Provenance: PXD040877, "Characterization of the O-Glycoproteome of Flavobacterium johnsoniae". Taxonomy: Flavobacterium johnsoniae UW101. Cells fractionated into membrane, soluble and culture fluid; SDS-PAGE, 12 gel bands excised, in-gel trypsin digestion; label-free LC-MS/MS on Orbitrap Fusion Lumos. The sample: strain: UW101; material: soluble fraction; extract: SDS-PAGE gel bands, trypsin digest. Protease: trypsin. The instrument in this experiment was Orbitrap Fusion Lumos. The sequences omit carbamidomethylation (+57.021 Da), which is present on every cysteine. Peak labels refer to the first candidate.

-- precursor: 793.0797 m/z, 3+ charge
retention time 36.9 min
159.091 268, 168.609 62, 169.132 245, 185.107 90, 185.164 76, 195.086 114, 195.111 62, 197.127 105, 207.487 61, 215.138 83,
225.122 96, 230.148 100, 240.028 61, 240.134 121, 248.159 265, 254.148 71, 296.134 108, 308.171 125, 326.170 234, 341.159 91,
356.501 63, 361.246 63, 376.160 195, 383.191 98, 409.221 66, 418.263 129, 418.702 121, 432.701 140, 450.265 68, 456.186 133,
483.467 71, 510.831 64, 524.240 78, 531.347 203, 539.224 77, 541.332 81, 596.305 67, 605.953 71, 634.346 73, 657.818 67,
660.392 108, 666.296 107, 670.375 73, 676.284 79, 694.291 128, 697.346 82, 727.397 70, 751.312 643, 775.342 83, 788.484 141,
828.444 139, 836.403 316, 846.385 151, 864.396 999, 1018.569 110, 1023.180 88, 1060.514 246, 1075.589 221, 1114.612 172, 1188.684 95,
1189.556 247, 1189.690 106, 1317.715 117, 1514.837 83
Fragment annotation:
248.159  y2
361.246  y3
418.263  y4
531.347  y5
660.392  y6
788.484  y7
1018.569  y9
1075.589  y10
1188.684  y11
1317.715  y12
341.159  b3
456.186  b4
694.291  b6
751.312  b7
376.160  b7++
864.396  b8
432.701  b8++
1060.514  b10
1189.556  b11
230.148  y2-H2O
450.265  y8-H2O++
539.224  b5-H2O
676.284  b6-H2O
846.385  b8-H2O
666.296  a6
836.403  a8
169.132  internal PV-CO
195.086  internal HG
197.127  internal PV
215.138  internal IT
296.134  internal THG
308.171  internal HGL
326.170  internal PVE
159.091  Imm-W
1189.690  y11 13C
Call: [Delta:H(2)C(2)]-AGWDTHGLPVELGTEKELGITK
Confidence: high, 85%
Other possibilities: none of these (very low, 15%)
Monoisotopic mass: 2376.2325 Da | Mass error: -6.4 ppm | Share of listed intensity explained: 73% | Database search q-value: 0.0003 | Organism: Flavobacterium johnsoniae | Precursor neutral mass: 2376.217 Da | Order not fixed by the main ion series: A1-W3, T5-H6, P9-V10, T14-E15, T21-K22